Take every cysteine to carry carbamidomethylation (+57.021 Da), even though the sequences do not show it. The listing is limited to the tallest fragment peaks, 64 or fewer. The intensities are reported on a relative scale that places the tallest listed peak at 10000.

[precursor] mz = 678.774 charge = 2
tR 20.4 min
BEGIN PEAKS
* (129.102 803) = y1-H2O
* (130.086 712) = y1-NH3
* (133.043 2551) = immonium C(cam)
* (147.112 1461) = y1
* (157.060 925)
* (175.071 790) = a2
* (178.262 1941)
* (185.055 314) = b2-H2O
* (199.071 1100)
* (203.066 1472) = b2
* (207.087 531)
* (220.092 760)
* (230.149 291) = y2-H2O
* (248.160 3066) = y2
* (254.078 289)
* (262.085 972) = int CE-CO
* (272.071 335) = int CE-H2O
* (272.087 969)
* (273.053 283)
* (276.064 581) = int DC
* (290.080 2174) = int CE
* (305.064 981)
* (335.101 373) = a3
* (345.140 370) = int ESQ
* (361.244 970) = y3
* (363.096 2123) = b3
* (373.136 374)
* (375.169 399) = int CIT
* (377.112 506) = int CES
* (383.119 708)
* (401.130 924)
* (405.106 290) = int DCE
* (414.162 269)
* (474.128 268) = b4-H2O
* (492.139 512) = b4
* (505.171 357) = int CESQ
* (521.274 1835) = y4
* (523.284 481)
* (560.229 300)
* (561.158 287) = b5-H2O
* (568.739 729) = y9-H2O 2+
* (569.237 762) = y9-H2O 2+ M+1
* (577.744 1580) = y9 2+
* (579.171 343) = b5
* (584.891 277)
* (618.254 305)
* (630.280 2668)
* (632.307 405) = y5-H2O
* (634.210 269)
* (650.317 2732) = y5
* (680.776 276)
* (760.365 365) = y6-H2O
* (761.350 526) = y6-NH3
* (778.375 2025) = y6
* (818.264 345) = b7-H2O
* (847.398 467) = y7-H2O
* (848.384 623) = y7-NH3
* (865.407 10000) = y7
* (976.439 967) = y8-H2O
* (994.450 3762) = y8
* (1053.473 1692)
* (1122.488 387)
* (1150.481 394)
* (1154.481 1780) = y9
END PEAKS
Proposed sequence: SDCESQECITK
Reliability: 99%
Monoisotopic mass: 1355.5333 Da
Backbone bonds with an ion: 9 of 10
Protein: LanC-like protein 2 (LANCL2, A0A096NW13)
Neutral mass: 1355.533 Da

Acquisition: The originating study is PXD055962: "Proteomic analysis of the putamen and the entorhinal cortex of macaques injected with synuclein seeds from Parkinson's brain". The sample: organism: Papio (baboon). Enzymatic digestion was performed using trypsin. Note that the data were acquired on Orbitrap Fusion Lumos with HCD fragmentation.